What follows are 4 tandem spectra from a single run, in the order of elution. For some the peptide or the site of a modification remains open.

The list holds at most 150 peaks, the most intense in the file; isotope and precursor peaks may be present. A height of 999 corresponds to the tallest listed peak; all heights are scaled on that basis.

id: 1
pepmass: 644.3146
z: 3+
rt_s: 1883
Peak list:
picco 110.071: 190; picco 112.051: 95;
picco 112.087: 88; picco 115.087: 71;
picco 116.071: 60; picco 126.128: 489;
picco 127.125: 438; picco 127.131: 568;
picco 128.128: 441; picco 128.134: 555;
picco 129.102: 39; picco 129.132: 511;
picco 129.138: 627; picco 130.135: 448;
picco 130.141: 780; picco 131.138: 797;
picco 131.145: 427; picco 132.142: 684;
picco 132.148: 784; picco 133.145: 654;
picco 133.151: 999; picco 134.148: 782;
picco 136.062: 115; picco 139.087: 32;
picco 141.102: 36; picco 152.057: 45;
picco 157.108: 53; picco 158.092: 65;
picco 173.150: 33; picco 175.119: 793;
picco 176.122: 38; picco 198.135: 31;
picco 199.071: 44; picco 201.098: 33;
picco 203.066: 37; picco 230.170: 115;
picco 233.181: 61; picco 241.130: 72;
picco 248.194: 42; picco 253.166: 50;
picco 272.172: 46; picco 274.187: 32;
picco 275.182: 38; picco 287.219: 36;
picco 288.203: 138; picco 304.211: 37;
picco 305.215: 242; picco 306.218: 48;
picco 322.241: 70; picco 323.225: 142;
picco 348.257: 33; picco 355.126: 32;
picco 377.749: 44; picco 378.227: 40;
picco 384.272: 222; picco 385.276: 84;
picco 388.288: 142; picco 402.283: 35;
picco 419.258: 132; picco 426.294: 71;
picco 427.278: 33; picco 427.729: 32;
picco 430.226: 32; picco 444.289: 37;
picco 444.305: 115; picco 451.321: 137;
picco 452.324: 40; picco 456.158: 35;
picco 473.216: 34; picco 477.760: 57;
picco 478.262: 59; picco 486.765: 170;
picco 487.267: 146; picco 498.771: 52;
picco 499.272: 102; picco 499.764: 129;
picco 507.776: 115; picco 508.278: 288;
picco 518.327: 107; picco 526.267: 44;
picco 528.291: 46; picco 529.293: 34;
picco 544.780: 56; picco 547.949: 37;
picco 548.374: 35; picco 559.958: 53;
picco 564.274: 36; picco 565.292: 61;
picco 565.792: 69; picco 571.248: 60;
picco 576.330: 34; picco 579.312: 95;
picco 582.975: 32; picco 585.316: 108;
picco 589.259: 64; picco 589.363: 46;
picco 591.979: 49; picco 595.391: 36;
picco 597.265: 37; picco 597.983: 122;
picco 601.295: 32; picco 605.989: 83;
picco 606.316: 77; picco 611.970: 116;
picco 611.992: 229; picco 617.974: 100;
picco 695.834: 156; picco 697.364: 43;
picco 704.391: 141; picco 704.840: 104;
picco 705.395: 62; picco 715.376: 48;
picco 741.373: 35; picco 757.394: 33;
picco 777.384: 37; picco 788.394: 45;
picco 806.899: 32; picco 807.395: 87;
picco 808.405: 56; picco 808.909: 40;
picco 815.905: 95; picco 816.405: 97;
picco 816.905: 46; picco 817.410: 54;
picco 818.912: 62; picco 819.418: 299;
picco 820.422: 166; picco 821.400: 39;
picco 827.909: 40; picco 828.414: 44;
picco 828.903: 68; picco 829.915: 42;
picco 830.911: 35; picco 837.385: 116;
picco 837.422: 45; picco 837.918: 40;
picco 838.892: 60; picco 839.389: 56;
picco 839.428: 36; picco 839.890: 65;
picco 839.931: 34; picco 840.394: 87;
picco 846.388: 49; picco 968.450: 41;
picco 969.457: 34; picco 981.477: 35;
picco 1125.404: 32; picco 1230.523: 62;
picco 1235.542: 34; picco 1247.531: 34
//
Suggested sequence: (tmtpro)-NVADDTRS(ph)EDLRR, probability 70%; or (tmtpro)-NVADDT(ph)RSEDLRR, probability 25%
Observed mass: 1929.922 Da
Peaks accounted for, taking the likeliest candidate:
| m/z | ion |
|---|---|
| 112.09 | imm R-NH3 |
| 126.13 | reporter |
| 127.13 | reporter |
| 127.13 | reporter |
| 128.13 | reporter |
| 128.13 | reporter |
| 129.13 | reporter |
| 129.14 | reporter |
| 130.14 | reporter |
| 130.14 | reporter |
| 131.14 | reporter |
| 131.15 | reporter |
| 132.14 | reporter |
| 132.15 | reporter |
| 133.15 | reporter |
| 133.15 | reporter |
| 134.15 | reporter |
| 157.11 | y1-H2O |
| 158.09 | y1-NH3 |
| 175.12 | y1 |
| 176.12 | y1 M+1 |
| 305.22 | tag ion |
| 306.22 | tag ion M+1 |
| 419.26 | b1 |
| 426.29 | y3-H2O |
| 427.28 | y3-NH3 |
| 444.31 | y3 |
| 507.78 | y8-H3PO4 2+ |
| 518.33 | b2 |
| 565.29 | y9-H3PO4 2+ |
| 565.79 | y9-H3PO4 2+ M+1 |
| 589.36 | b3 |
| 704.39 | b4 |
| 705.40 | b4 M+1 |
| 757.39 | y6-H3PO4 |
| 819.42 | b5 |
| 820.42 | b5 M+1 |

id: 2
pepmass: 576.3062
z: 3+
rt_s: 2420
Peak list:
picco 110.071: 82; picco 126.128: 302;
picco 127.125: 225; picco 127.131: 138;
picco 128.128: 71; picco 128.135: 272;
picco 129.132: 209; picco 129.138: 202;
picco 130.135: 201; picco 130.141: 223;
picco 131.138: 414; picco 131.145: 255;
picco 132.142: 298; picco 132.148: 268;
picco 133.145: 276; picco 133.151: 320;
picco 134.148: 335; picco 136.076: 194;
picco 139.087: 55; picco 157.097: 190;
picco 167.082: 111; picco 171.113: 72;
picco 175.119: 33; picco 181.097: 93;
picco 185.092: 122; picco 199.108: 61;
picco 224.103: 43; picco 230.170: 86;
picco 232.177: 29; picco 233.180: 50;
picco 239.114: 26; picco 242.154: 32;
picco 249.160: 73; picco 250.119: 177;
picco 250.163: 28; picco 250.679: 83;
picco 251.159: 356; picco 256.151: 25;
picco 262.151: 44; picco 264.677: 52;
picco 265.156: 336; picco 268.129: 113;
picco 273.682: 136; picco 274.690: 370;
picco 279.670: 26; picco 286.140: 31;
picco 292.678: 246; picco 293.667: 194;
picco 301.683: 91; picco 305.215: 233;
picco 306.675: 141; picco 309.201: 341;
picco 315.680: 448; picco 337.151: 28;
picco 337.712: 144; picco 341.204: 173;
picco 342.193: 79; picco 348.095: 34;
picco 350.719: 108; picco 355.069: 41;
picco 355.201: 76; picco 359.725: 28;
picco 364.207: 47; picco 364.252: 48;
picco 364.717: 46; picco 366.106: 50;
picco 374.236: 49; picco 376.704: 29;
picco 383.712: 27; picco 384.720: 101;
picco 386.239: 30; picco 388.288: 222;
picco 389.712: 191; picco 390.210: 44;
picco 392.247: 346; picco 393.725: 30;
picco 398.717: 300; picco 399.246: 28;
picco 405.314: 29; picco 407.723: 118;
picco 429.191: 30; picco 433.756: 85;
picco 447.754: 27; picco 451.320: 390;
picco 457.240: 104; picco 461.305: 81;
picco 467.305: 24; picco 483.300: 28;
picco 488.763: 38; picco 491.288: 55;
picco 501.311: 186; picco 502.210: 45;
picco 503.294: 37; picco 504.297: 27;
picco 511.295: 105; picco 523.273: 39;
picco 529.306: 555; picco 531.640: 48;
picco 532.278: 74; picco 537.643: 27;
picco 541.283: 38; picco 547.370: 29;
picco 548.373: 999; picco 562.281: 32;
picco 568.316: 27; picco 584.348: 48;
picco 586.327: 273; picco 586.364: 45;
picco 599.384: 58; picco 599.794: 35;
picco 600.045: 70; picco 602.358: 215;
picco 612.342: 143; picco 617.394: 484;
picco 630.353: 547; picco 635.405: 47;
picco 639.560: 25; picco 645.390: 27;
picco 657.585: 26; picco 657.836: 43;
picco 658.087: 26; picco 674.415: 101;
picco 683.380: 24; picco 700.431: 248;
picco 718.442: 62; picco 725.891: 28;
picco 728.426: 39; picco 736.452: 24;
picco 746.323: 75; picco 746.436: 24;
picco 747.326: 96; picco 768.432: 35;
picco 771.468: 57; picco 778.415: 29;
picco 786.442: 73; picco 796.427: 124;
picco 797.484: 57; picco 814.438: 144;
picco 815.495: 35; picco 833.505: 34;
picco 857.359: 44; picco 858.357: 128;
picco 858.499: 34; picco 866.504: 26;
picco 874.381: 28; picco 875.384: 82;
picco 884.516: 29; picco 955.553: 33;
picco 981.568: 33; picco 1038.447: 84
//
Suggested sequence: (tmtpro)-SHTPSPTS(ph)PK(tmtpro), probability 90%; or (tmtpro)-SHTPSPT(ph)SPK(tmtpro), probability 5%
Calculated monoisotopic mass: 1725.8948 Da | Precursor mass error: +1.1 ppm | Observed mass: 1725.897 Da
Peaks accounted for, taking the likeliest candidate:
| m/z | ion |
|---|---|
| 110.07 | imm H |
| 126.13 | reporter |
| 127.13 | reporter |
| 127.13 | reporter |
| 128.13 | reporter |
| 128.14 | reporter |
| 129.13 | reporter |
| 129.14 | reporter |
| 130.14 | reporter |
| 130.14 | reporter |
| 131.14 | reporter |
| 131.15 | reporter |
| 132.14 | reporter |
| 132.15 | reporter |
| 133.15 | reporter |
| 133.15 | reporter |
| 134.15 | reporter |
| 157.10 | int PS-CO |
| 167.08 | int PS-H2O |
| 171.11 | int TP-CO |
| 181.10 | int TP-H2O |
| 185.09 | int PS |
| 199.11 | int TP |
| 239.11 | int HT |
| 256.15 | b2-H2O 2+ |
| 265.16 | b2 2+ |
| 268.13 | int TPS-H2O |
| 274.69 | y2 2+ |
| 286.14 | int TPS |
| 305.22 | tag ion |
| 306.68 | b3-H2O 2+ |
| 309.20 | y3-H3PO4 2+ |
| 315.68 | b3 2+ |
| 348.10 | int PTS(ph)-H2O |
| 355.20 | b4-H2O 2+ |
| 359.73 | y4-H3PO4 2+ |
| 364.21 | b4 2+ |
| 364.25 | a1 |
| 366.11 | int PTS(ph) |
| 392.25 | b1 |
| 398.72 | b5-H2O 2+ |
| 407.72 | b5 2+ |
| 451.32 | y1 |
| 457.24 | y5 2+ |
| 501.31 | a2 |
| 511.30 | b2-H2O |
| 529.31 | b2 |
| 541.28 | b8-H3PO4 2+ |
| 548.37 | y2 |
| 602.36 | a3 |
| 612.34 | b3-H2O |
| 617.39 | y3-H3PO4 |
| 630.35 | b3 |
| 718.44 | y4-H3PO4 |
| 786.44 | a5 |
| 796.43 | b5-H2O |
| 814.44 | b5 |
| 815.50 | y5-H3PO4 |

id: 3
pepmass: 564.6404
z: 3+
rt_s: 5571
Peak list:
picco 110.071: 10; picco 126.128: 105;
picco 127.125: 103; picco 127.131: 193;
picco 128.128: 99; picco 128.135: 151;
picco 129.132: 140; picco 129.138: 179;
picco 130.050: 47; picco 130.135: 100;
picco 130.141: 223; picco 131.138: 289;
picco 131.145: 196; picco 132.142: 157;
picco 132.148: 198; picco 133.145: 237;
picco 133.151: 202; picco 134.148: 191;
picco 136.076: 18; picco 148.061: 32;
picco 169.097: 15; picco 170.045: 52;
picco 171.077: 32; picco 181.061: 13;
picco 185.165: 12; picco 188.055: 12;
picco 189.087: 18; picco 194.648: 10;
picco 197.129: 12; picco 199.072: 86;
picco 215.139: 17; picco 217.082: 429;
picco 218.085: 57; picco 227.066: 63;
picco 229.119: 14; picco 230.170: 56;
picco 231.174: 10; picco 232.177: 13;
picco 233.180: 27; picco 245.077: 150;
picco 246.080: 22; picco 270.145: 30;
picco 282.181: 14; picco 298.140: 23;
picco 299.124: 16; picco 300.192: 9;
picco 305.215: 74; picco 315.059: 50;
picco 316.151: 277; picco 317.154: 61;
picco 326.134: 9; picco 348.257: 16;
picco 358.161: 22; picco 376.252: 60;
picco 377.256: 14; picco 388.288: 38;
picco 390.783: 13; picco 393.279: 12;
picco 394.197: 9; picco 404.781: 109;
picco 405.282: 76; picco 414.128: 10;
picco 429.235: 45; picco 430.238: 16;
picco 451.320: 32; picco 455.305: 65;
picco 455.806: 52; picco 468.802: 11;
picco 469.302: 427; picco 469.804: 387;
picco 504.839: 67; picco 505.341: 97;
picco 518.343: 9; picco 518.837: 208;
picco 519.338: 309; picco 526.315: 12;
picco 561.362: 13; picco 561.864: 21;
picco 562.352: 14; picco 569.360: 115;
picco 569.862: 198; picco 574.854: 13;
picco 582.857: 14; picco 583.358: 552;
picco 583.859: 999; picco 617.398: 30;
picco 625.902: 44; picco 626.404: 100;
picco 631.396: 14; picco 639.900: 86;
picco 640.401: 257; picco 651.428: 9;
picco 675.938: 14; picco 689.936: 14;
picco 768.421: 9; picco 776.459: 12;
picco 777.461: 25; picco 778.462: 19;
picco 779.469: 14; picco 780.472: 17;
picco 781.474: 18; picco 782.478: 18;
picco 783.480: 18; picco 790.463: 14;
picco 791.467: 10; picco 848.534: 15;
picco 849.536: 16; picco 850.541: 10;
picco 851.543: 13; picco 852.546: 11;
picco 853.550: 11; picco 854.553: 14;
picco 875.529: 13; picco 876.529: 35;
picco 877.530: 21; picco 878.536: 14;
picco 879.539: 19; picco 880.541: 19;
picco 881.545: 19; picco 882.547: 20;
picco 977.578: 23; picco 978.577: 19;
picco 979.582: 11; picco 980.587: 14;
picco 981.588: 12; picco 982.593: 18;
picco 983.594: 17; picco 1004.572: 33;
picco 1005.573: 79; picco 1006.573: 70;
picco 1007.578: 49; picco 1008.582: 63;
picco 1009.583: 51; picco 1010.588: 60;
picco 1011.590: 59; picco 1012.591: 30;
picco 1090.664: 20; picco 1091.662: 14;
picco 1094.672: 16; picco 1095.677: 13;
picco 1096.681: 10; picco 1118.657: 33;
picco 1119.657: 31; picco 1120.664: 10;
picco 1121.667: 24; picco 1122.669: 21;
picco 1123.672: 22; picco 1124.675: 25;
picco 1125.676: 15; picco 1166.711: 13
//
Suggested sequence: (tmtpro)-AK(tmtpro)EVELVS(ph)E, probability 99%
Calculated monoisotopic mass: 1690.9040 Da | Precursor mass error: -2.7 ppm | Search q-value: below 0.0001 | Observed mass: 1690.899 Da
Peaks accounted for:
| m/z | ion |
|---|---|
| 126.13 | reporter |
| 127.13 | reporter |
| 127.13 | reporter |
| 128.13 | reporter |
| 128.14 | reporter |
| 129.13 | reporter |
| 129.14 | reporter |
| 130.05 | y1-H2O |
| 130.14 | reporter |
| 130.14 | reporter |
| 131.14 | reporter |
| 131.15 | reporter |
| 132.14 | reporter |
| 132.15 | reporter |
| 133.15 | reporter |
| 133.15 | reporter |
| 134.15 | reporter |
| 148.06 | y1 |
| 217.08 | y2-H3PO4 |
| 218.09 | y2-H3PO4 M+1 |
| 305.22 | tag ion |
| 315.06 | y2 |
| 316.15 | y3-H3PO4 |
| 317.15 | y3-H3PO4 M+1 |
| 348.26 | a1 |
| 358.16 | int EVE |
| 376.25 | b1 |
| 377.26 | b1 M+1 |
| 404.78 | b2 2+ |
| 405.28 | b2 2+ M+1 |
| 414.13 | y3 |
| 429.24 | y4-H3PO4 |
| 430.24 | y4-H3PO4 M+1 |
| 469.30 | b3 2+ |
| 469.80 | b3 2+ M+1 |
| 518.84 | b4 2+ |
| 583.36 | b5 2+ |
| 639.90 | b6 2+ |
| 790.46 | int K(tmtpro)EVE |
| 791.47 | int K(tmtpro)EVE M+1 |

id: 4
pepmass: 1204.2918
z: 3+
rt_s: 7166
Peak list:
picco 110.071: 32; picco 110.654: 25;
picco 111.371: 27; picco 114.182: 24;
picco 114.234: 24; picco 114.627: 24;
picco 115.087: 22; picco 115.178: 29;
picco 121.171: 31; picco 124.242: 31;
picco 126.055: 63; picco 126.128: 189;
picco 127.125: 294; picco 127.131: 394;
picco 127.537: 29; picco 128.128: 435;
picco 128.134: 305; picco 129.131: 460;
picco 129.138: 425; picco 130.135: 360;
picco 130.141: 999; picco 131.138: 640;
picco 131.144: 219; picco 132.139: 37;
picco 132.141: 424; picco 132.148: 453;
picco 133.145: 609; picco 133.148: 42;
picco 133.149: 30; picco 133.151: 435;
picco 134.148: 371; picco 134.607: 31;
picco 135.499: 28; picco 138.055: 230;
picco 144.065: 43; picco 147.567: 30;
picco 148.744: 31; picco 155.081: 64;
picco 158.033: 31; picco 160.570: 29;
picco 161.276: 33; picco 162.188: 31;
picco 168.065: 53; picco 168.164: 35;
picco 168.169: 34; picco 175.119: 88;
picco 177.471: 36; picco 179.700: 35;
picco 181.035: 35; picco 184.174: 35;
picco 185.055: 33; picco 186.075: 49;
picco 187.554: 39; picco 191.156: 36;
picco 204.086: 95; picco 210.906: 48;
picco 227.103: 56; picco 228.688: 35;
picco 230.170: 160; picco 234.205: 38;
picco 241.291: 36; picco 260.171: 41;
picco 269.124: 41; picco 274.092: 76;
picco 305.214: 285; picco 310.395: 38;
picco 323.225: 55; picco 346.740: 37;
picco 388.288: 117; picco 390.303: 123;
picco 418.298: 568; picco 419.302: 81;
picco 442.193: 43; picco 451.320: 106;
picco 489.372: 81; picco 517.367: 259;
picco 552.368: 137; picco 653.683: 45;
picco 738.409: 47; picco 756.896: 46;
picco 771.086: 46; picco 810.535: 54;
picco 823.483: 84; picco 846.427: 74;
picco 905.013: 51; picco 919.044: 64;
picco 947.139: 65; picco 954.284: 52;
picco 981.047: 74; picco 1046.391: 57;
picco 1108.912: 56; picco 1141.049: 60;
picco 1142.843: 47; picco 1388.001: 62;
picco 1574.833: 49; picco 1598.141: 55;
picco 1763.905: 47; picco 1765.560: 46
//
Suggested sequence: (tmtpro)-LVPS(ph)QEETK(tmtpro)LSVEESEAAGDGVDTK(tmtpro), probability 35%; or (tmtpro)-LVPSQEETK(tmtpro)LSVEES(ph)EAAGDGVDTK(tmtpro), probability 10%; or (tmtpro)-LVPSQEET(ph)K(tmtpro)LSVEESEAAGDGVDTK(tmtpro), probability 10%; or (tmtpro)-LVPSQEETK(tmtpro)LS(ph)VEESEAAGDGVDTK(tmtpro), probability 10%; or another sequence or form, probability 35%
Observed mass: 3609.854 Da
Peaks accounted for, taking the likeliest candidate:
| m/z | ion |
|---|---|
| 126.13 | reporter |
| 127.13 | reporter |
| 127.13 | reporter |
| 128.13 | reporter |
| 128.13 | reporter |
| 129.13 | reporter |
| 129.14 | reporter |
| 130.14 | reporter |
| 130.14 | reporter |
| 131.14 | reporter |
| 131.14 | reporter |
| 132.14 | reporter |
| 132.14 | reporter |
| 132.15 | reporter |
| 133.15 | reporter |
| 133.15 | reporter |
| 133.15 | reporter |
| 133.15 | reporter |
| 134.15 | reporter |
| 305.21 | tag ion |
| 390.30 | a1 |
| 418.30 | b1 |
| 419.30 | b1 M+1 |
| 451.32 | y1 |
| 489.37 | a2 |
| 517.37 | b2 |
| 552.37 | y2 |
| 823.48 | y5 |

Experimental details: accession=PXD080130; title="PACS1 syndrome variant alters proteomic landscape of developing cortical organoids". The sample derives from Homo sapiens. Proteins were proteolysed with trypsin. Recorded with HCD fragmentation (instrument: Orbitrap Fusion Lumos).